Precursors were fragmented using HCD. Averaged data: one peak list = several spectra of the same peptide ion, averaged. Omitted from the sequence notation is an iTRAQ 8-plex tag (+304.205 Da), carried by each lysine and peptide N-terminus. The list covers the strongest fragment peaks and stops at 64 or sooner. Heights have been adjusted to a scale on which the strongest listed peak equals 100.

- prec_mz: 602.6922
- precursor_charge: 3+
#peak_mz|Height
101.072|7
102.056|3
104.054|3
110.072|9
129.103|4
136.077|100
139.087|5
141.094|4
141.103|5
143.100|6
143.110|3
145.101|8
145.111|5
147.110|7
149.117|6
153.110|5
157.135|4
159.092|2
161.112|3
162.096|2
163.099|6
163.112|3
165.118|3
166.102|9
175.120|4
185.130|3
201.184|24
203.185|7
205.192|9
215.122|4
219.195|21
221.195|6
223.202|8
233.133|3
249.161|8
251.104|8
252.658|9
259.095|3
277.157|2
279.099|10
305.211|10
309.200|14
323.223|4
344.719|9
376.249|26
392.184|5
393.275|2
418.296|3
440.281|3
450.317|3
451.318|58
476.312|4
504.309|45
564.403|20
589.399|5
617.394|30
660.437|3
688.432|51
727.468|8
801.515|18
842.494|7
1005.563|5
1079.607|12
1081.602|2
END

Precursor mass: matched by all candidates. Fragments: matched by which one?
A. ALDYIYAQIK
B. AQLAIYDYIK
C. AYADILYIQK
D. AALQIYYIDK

Which one? B, AQLAIYDYIK. How many b and y ions match? 3 for A, 11 for B, 2 for C and 6 for D.

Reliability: very strong, 99%
Explained peaks: 101.072 = imm(Q); 136.077 = imm(Y); 157.135 = internal LA-CO; 185.130 = internal LA; 249.161 = internal IY-CO; 251.104 = internal YD-CO; 277.157 = internal IY; 279.099 = internal YD; 305.211 = cleaved tag; 376.249 = b1; 392.184 = internal IYD; 451.318 = y1; 476.312 = a2; 504.309 = b2; 564.403 = y2; 589.399 = a3; 617.394 = b3; 660.437 = a4; 688.432 = b4; 727.468 = y3; 801.515 = b5; 842.494 = y4; 1005.563 = y5; 1079.607 = b7